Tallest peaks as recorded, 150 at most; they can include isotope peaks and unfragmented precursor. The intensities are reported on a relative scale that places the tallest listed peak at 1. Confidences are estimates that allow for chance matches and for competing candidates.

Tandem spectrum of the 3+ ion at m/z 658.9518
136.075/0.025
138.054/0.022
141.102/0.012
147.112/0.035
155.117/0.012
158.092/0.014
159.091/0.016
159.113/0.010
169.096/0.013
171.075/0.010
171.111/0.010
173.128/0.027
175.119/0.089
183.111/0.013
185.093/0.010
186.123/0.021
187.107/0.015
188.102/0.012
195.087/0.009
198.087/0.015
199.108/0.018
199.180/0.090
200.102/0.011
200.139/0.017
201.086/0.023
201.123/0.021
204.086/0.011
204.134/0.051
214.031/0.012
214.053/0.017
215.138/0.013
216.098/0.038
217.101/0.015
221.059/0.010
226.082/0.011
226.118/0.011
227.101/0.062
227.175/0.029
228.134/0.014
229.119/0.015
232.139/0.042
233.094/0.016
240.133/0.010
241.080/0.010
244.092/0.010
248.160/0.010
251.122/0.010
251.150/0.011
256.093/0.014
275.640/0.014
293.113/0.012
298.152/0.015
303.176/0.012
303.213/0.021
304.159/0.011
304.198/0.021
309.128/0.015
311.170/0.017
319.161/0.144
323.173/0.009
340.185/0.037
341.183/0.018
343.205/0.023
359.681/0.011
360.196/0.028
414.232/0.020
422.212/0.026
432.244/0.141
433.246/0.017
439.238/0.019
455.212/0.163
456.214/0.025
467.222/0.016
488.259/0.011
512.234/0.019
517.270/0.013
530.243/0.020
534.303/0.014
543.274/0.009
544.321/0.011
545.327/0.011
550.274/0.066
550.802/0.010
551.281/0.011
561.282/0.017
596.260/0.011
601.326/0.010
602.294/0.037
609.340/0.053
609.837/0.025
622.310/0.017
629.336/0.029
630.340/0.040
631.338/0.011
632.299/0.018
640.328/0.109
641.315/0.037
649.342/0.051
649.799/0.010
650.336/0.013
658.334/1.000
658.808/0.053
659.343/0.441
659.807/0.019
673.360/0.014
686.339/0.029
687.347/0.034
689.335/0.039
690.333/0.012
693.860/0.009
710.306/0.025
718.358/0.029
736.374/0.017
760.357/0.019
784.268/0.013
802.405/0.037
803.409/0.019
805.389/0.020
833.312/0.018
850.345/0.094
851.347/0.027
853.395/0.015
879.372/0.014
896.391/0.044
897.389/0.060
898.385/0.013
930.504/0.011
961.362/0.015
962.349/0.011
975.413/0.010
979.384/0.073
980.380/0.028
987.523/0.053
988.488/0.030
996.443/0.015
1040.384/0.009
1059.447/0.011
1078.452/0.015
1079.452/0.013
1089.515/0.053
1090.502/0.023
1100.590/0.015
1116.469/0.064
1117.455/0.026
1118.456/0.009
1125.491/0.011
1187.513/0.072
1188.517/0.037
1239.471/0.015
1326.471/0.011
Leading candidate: HGNIQVSC[Carboxymethyl]VEC[Carboxymethyl]SNQQGR
Match confidence: near certain
Modified residues: carboxymethylation on C8 and carboxymethylation on C11; Formula: C76H123N27O31S2; Precursor mass error: +0.8 ppm; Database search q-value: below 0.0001; Observed mass: 1973.834 Da; Order taken from the database: H1-G2
Peaks accounted for: 175.12 y1 | 232.14 y2 | 360.20 y3 | 488.26 y4 | 602.29 y5 | 689.34 y6 | 850.35 y7 | 979.38 y8 | 1078.45 y9 | 1239.47 y10 | 195.09 b2 | 309.13 b3 | 422.21 b4 | 550.27 b5 | 275.64 b5^2+ | 649.34 b6 | 736.37 b7 | 897.39 b8 | 996.44 b9 | 1125.49 b10 | 158.09 y1-NH3 | 833.31 y7-NH3 | 961.36 y8-H2O | 962.35 y8-NH3 | 718.36 b7-H2O | 359.68 b7-H2O^2+ | 879.37 b8-H2O | 551.28 b5 isotope | 690.33 y6 isotope | 851.35 y7 isotope | 898.39 b8 isotope | 980.38 y8 isotope | 1079.45 y9 isotope

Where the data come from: The study's record names Callithrix jacchus and Mus musculus. The sample: health: normal; time: adult; extract: postsynaptic density fraction. Protein digestion was performed with trypsin. Measured on Q Exactive HF-X (HCD).